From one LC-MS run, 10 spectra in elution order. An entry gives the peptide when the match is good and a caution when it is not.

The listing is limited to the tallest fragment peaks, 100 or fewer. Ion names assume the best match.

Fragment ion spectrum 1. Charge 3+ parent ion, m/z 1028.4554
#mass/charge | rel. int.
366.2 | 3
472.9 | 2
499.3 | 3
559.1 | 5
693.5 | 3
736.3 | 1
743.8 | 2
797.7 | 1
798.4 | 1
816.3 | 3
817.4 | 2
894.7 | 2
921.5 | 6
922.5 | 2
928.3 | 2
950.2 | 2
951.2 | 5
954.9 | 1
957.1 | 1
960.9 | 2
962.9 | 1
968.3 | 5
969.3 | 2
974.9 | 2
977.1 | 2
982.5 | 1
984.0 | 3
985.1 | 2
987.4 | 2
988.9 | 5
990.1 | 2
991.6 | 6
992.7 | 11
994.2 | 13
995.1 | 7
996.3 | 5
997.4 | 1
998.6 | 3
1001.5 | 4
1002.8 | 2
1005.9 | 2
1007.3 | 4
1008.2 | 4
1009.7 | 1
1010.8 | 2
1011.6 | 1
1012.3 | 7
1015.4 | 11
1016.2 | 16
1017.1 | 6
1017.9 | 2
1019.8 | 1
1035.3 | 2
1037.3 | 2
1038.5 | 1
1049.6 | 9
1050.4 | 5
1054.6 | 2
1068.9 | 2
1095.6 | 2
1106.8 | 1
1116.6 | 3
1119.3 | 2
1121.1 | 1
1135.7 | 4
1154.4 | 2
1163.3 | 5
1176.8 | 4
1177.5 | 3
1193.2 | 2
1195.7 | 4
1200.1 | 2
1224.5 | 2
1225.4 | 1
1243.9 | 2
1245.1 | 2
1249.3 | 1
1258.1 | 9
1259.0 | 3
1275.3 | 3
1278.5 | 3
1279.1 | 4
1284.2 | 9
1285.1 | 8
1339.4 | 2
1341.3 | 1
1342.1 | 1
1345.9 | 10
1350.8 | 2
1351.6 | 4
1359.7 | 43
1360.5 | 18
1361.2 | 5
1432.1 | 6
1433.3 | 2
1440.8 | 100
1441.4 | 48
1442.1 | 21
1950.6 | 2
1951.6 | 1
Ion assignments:
| m/z | ion |
|---|---|
| 816.3 | y7 |
| 1116.6 | y10 |
| 693.5 | y13^2 |
| 921.5 | y17^2 |
| 1049.6 | y20^2 |
| 1135.7 | y22^2 |
| 1284.2 | y25^2 |
| 984.0 | b20^2 |
| 499.3 | b5-NH3 |
| 968.3 | b10-NH3 |
| 974.9 | b20-H2O^2 |
| 817.4 | y7 isotope |
| 969.3 | b10-NH3 isotope |
Peptide: QGSKDPAEGDGAQPEETPGDGDKPEETQGR picked at isotope +1 (confidence 90%)

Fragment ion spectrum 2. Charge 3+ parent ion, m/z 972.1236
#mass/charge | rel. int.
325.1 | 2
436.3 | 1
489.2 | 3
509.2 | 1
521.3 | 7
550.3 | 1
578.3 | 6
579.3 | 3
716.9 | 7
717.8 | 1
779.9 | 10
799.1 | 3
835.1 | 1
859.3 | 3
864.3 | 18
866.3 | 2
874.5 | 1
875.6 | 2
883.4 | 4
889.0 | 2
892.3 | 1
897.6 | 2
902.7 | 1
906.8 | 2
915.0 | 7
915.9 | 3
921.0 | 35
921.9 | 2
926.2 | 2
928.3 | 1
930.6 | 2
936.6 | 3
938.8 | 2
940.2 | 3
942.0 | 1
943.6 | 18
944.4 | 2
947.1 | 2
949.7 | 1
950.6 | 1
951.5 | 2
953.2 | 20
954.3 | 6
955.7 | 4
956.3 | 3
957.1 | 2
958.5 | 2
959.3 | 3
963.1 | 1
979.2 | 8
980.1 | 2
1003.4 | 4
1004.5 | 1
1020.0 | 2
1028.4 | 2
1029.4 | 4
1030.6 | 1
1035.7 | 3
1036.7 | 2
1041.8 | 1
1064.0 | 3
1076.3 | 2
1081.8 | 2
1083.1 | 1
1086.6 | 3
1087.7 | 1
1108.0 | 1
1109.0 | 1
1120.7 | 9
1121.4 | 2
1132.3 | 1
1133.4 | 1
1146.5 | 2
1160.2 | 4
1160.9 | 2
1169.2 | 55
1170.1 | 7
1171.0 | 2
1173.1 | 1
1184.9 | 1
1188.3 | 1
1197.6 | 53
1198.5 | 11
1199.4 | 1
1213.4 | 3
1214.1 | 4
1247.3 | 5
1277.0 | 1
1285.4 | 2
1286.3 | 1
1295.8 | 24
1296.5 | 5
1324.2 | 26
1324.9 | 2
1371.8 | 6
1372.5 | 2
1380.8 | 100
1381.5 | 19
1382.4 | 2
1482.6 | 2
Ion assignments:
| m/z | ion |
|---|---|
| 489.2 | y5 |
| 859.3 | y9 |
| 1003.4 | y11 |
| 716.9 | y15^2 |
| 943.6 | y20^2 |
| 979.2 | y21^2 |
| 1035.7 | y22^2 |
| 1064.0 | y23^2 |
| 1120.7 | y24^2 |
| 1169.2 | y25^2 |
| 779.9 | y25^3 |
| 1197.6 | y26^2 |
| 1247.3 | y27^2 |
| 1295.8 | y28^2 |
| 864.3 | y28^3 |
| 1324.2 | y29^2 |
| 1380.8 | y30^2 |
| 921.0 | y30^3 |
| 953.2 | y31^3 |
| 521.3 | b6 |
| 578.3 | b7 |
| 958.5 | b11 |
| 1029.4 | b12 |
| 1086.6 | b13 |
| 1296.5 | b15 |
| 1160.2 | y25-H2O^2 |
| 1371.8 | y30-H2O^2 |
| 579.3 | b7 isotope |
| 1004.5 | y11 isotope |
| 1030.6 | b12 isotope |
| 1087.7 | b13 isotope |
Peptide: GPP[Oxidation]GPVGPP[Oxidation]GLAGPP[Oxidation]GESGREGSP[Oxidation]GAEGSP[Oxidation]GR (confidence 70%)

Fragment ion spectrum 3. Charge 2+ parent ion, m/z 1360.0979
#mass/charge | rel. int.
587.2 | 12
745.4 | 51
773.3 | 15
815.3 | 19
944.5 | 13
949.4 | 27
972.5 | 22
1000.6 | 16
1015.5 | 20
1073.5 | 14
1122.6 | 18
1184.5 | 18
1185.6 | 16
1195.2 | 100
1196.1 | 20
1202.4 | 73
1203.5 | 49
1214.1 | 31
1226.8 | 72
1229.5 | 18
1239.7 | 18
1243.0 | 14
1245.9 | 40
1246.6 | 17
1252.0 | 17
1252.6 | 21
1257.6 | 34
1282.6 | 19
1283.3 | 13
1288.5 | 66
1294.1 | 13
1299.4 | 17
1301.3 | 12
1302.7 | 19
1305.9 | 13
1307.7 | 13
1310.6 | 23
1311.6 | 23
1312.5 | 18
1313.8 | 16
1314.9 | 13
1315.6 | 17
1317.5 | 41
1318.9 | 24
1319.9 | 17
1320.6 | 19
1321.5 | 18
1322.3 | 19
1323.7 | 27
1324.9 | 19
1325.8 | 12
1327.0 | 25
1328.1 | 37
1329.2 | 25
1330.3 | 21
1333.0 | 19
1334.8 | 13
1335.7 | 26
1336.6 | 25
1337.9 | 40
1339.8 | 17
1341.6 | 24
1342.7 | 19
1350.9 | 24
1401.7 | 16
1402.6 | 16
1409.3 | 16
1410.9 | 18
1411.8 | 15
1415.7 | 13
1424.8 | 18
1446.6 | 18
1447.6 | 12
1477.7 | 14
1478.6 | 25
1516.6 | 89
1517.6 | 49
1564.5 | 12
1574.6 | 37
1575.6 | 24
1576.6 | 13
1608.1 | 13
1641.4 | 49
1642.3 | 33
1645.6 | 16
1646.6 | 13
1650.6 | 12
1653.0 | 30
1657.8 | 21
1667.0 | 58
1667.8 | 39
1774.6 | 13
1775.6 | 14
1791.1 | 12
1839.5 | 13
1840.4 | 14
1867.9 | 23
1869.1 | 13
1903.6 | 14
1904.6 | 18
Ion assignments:
| m/z | ion |
|---|---|
| 587.2 | y5 |
| 815.3 | y7 |
| 944.5 | y8 |
| 1073.5 | y9 |
| 1202.4 | y10 |
| 1317.5 | y11 |
| 1446.6 | y12 |
| 1195.2 | y20^2 |
| 1015.5 | b9 |
| 1401.7 | b12 |
| 1516.6 | b13 |
| 1645.6 | b14 |
| 1774.6 | b15 |
| 1903.6 | b16 |
| 1184.5 | y10-H2O |
| 1350.9 | p-H2O^2 |
| 1185.6 | y10-H2O isotope |
| 1203.5 | y10 isotope |
| 1402.6 | b12 isotope |
| 1447.6 | y12 isotope |
| 1517.6 | b13 isotope |
| 1646.6 | b14 isotope |
| 1775.6 | b15 isotope |
| 1904.6 | b16 isotope |
Peptide: VTEGTIREEQEEDEEEVEEEPGR picked at isotope +1 (confidence 90%)

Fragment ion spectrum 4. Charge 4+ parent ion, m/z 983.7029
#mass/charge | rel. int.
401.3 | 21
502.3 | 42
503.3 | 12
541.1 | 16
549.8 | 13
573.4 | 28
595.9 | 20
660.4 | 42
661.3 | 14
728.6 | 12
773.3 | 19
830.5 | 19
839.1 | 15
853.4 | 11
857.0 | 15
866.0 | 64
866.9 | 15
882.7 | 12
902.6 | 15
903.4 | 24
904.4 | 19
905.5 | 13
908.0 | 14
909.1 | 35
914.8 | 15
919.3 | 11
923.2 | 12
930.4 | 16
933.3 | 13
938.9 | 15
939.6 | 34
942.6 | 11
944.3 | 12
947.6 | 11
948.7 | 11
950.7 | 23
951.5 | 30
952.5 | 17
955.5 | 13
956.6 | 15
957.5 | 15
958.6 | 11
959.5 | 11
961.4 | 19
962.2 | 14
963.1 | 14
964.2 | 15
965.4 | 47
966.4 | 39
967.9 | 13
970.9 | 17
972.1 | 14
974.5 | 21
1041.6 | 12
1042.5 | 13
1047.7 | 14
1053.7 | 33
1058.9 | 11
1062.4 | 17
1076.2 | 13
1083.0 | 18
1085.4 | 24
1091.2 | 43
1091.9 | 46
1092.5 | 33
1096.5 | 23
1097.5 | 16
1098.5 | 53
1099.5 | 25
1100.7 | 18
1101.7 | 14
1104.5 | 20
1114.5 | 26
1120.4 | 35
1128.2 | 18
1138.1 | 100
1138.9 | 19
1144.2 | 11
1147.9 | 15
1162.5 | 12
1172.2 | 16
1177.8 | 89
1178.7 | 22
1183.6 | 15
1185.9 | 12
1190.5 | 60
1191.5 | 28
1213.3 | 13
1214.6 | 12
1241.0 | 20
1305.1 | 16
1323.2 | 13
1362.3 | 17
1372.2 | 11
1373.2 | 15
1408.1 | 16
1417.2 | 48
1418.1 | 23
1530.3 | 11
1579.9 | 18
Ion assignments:
| m/z | ion |
|---|---|
| 401.3 | y3 |
| 502.3 | y4 |
| 573.4 | y5 |
| 660.4 | y6 |
| 1098.5 | y10 |
| 1172.2 | y23^2 |
| 1190.5 | b11 |
| 595.9 | b11^2 |
| 830.5 | b16^2 |
| 866.0 | b17^2 |
| 965.4 | b19^2 |
| 1417.2 | b28^2 |
| 1530.3 | b30^2 |
| 1579.9 | b31^2 |
| 773.3 | b7-H2O |
| 503.3 | y4 isotope |
| 661.3 | y6 isotope |
| 1099.5 | y10 isotope |
| 1191.5 | b11 isotope |
Peptide: SSEKDEDLSAQPGDEAAPTGTETQAESTPEVISATPER picked at isotope +1 (confidence 90%)

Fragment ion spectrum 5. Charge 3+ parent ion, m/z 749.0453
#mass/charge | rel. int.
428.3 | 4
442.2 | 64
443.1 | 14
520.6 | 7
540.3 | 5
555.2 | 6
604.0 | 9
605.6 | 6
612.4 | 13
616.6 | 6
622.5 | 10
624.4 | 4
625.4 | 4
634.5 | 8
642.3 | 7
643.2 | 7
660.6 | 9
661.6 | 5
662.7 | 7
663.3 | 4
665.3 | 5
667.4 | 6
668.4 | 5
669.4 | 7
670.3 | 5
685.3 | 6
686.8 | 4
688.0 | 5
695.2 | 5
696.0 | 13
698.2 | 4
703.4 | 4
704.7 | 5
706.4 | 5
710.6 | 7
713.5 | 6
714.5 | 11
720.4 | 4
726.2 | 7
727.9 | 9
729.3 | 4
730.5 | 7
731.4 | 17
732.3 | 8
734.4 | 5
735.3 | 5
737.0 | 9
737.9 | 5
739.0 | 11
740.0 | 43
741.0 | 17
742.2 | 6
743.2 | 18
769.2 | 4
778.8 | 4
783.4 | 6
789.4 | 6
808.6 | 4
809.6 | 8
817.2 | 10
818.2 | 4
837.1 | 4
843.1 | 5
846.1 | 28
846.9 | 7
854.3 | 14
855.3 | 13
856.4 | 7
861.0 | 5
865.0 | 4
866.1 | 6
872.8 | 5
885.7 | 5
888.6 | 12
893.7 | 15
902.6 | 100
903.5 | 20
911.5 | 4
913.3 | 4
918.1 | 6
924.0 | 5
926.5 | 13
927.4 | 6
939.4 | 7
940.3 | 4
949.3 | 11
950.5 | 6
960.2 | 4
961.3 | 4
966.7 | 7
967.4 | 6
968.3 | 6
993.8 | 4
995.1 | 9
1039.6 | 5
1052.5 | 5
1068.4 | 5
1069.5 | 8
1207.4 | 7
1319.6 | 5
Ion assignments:
| m/z | ion |
|---|---|
| 442.2 | y4 |
| 555.2 | y5 |
| 612.4 | y6 |
| 740.0 | y7 |
| 926.5 | y9 |
| 1039.6 | y10 |
| 739.0 | y15^2 |
| 995.1 | y21^2 |
| 604.0 | b14^2 |
| 1319.6 | b15 |
| 660.6 | b15^2 |
| 817.2 | b18^2 |
| 846.1 | b19^2 |
| 902.6 | b20^2 |
| 893.7 | b20-H2O^2 |
| 743.2 | p-H2O^3 |
| 443.1 | y4 isotope |
| 741.0 | y7 isotope |
| 927.4 | y9 isotope |
Peptide: GAQGPP[Oxidation]GSTGPP[Oxidation]GLIGEQGIP[Oxidation]GPR (confidence 65%)

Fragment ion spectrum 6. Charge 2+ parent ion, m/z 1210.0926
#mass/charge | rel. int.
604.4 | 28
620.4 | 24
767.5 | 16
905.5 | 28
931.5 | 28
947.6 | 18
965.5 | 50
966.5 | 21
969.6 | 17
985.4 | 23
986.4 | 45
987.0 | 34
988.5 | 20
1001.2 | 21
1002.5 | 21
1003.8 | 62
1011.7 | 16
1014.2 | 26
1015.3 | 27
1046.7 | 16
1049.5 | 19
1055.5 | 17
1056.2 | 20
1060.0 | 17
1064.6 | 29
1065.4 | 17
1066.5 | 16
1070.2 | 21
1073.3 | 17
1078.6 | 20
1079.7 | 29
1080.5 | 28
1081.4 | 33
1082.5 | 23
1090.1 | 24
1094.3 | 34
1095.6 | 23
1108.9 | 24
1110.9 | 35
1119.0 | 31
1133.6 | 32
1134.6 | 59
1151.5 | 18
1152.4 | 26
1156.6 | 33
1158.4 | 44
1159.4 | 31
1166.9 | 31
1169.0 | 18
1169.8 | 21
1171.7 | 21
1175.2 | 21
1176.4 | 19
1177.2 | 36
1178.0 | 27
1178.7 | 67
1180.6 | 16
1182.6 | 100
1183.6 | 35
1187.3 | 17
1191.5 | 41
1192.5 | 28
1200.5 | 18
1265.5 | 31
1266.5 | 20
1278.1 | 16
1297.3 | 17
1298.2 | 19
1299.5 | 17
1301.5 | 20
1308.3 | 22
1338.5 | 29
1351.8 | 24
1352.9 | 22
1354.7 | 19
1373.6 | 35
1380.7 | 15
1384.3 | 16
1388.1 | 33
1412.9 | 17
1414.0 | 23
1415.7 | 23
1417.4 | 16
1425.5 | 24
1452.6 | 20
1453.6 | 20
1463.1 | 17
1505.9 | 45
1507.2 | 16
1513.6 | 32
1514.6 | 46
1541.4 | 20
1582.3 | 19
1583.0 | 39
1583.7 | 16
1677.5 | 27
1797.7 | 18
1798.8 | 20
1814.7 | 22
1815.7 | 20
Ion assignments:
| m/z | ion |
|---|---|
| 620.4 | y5 |
| 767.5 | y6 |
| 965.5 | y8 |
| 1514.6 | y13 |
| 1677.5 | y14 |
| 1152.4 | b10 |
| 1338.5 | b12 |
| 988.5 | b9-NH3 |
| 1134.6 | b10-H2O |
| 1200.5 | p-H2O^2 |
| 966.5 | y8 isotope |
Peptide: TLVQVSIYTM[Oxidation]GQ[Deamidated]DPTFFSNPR picked at isotope +1 (confidence 45%) or TLVQ[Deamidated]VSIYTM[Oxidation]GQDPTFFSNPR picked at isotope +1 (confidence 10%) or TLVQVSIYTM[Oxidation]GQDPTFFSNPR picked at isotope +2 (confidence 5%)

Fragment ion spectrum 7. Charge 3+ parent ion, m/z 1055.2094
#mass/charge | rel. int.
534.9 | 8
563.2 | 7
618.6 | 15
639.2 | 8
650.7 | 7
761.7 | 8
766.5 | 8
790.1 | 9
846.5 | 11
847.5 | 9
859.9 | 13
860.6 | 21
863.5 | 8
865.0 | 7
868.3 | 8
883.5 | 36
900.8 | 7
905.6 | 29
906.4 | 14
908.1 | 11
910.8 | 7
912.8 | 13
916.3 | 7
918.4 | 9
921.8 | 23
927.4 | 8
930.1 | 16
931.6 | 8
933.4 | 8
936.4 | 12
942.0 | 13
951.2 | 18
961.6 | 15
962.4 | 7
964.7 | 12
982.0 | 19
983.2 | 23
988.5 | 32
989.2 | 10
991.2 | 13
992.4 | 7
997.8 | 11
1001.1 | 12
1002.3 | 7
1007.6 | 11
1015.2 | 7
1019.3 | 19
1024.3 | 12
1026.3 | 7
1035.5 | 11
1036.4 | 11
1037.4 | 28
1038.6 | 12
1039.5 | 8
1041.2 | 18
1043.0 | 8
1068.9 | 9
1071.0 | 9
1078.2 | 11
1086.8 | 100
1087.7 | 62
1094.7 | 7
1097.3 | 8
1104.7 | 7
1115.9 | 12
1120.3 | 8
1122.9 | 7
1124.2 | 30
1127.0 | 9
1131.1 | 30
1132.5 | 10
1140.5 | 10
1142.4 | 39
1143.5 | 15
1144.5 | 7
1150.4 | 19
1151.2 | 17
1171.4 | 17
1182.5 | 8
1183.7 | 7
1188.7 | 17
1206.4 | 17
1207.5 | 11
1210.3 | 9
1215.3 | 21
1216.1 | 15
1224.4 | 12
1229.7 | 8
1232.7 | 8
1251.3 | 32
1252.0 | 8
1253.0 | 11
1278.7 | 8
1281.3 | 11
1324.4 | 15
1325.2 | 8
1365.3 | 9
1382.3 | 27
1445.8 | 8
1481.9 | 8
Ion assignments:
| m/z | ion |
|---|---|
| 534.9 | y8^2 |
| 860.6 | y15^2 |
| 982.0 | y17^2 |
| 1086.8 | y19^2 |
| 1251.3 | y22^2 |
| 883.5 | y23^3 |
| 1382.3 | y24^2 |
| 988.5 | y26^3 |
| 863.5 | b8 |
| 964.7 | b18^2 |
| 1142.4 | y20-H2O^2 |
Peptide: SLAEDFAEQPIKDAVITVPAFFN[Deamidated]QAERR (confidence 70%) or SLAEDFAEQPIKDAVITVPAFFNQ[Deamidated]AERR (confidence 15%)

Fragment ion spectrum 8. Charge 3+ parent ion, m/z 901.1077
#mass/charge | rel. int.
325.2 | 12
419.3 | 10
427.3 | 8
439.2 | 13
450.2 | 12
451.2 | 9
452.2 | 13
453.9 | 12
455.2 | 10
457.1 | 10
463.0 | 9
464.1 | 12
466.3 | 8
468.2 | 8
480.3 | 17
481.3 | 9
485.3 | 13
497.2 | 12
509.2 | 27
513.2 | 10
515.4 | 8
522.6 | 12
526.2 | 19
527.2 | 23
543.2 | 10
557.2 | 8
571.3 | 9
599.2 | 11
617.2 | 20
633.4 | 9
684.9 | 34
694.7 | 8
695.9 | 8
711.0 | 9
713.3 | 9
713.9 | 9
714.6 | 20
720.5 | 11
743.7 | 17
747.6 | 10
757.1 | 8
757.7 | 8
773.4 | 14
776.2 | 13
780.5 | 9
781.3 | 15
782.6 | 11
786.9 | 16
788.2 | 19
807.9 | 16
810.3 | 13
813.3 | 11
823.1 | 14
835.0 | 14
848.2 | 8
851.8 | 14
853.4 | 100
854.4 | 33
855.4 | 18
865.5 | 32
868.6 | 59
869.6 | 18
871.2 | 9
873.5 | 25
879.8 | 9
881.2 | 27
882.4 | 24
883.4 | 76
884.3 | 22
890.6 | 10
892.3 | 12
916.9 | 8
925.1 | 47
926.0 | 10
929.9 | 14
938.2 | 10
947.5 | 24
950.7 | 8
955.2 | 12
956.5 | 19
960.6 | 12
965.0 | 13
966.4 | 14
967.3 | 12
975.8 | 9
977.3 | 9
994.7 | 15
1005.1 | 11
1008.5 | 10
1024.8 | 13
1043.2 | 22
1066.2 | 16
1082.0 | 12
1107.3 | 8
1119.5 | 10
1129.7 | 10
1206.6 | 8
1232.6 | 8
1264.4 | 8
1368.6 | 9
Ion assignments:
| m/z | ion |
|---|---|
| 571.3 | y5 |
| 853.4 | y8 |
| 966.4 | y9 |
| 1129.7 | y10 |
| 994.7 | y17^2 |
| 1043.2 | y18^2 |
| 617.2 | b6 |
| 713.3 | b13^2 |
| 786.9 | b14^2 |
| 868.6 | b15^2 |
| 925.1 | b16^2 |
| 1066.2 | b19^2 |
| 599.2 | b6-H2O |
| 854.4 | y8 isotope |
Peptide: C[Carbamidomethyl]LGN[Deamidated]GNPPPQEFLFYLPGQPEGIR (confidence 60%) or C[Carbamidomethyl]LGNGN[Deamidated]PPPQEFLFYLPGQPEGIR (confidence 20%)

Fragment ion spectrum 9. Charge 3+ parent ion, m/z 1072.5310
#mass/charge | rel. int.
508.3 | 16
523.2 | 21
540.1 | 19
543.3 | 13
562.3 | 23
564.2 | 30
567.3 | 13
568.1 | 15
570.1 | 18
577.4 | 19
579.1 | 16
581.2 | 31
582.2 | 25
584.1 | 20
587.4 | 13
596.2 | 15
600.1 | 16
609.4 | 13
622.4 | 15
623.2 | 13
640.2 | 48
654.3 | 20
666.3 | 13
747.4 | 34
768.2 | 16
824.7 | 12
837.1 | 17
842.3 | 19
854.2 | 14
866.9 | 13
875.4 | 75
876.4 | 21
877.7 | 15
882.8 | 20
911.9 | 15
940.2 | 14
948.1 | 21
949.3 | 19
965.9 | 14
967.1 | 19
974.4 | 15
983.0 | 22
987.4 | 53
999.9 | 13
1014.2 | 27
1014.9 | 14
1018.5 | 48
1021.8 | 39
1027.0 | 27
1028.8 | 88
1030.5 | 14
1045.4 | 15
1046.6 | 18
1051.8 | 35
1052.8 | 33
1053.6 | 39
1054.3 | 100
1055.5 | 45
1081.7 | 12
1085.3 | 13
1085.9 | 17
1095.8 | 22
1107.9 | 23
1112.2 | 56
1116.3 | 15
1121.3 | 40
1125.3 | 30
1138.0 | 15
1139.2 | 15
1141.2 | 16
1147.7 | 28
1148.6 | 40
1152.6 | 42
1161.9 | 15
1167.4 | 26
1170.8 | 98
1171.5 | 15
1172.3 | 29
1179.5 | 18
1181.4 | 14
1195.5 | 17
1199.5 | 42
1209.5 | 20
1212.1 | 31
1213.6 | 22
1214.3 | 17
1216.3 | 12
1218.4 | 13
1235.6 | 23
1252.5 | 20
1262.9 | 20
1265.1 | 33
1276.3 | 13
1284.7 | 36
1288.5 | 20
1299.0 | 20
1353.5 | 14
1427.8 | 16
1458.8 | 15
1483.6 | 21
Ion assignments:
| m/z | ion |
|---|---|
| 747.4 | y7 |
| 875.4 | y9 |
| 974.4 | y10 |
| 1181.4 | y23^2 |
| 1353.5 | y27^2 |
| 1252.5 | b13 |
| 1028.8 | b20^2 |
| 1121.3 | b22^2 |
| 1170.8 | b23^2 |
| 1199.5 | b24^2 |
| 1112.2 | b22-H2O^2 |
| 876.4 | y9 isotope |
Peptide: SAFGFSVASIGDINQDGFQDIAVGAPFEGLGK picked at isotope +1 (confidence 85%)

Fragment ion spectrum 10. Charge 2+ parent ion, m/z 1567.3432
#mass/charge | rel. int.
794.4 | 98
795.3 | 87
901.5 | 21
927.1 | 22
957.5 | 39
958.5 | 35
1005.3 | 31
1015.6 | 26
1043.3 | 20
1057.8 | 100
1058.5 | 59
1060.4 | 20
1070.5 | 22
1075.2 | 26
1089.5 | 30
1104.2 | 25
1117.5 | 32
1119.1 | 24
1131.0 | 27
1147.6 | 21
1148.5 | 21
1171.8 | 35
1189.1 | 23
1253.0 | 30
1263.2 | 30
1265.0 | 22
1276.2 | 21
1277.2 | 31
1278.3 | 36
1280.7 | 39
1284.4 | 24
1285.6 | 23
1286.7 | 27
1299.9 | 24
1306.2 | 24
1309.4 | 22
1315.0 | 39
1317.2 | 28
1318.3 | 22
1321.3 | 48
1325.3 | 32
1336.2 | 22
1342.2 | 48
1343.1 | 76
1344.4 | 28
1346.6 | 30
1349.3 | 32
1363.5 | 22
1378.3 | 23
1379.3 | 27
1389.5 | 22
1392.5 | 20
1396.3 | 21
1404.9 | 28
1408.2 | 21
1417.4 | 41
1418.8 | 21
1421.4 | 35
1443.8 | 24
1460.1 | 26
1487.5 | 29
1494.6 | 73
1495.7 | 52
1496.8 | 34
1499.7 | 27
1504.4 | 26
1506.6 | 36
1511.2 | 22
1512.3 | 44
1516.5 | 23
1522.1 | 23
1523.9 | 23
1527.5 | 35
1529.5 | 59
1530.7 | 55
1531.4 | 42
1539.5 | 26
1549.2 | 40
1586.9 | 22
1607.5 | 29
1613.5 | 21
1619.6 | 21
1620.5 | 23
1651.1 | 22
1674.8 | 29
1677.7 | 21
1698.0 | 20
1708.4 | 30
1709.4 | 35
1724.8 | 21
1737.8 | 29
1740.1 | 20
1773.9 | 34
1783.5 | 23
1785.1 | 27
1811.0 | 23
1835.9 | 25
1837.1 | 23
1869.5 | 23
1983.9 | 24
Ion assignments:
| m/z | ion |
|---|---|
| 1015.6 | b10 |
| 1674.8 | b15 |
Peptide: LAAQSC[Carbamidomethyl]ALSLVRQLYHLEVIEAYSGLTK (confidence 55%)

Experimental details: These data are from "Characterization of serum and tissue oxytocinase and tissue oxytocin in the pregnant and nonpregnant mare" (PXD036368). Sample source (organism): Equus caballus. The peptides result from digestion with trypsin. Which instrument? Orbitrap Fusion. Expect fragment mass errors of up to 0.5 m/z.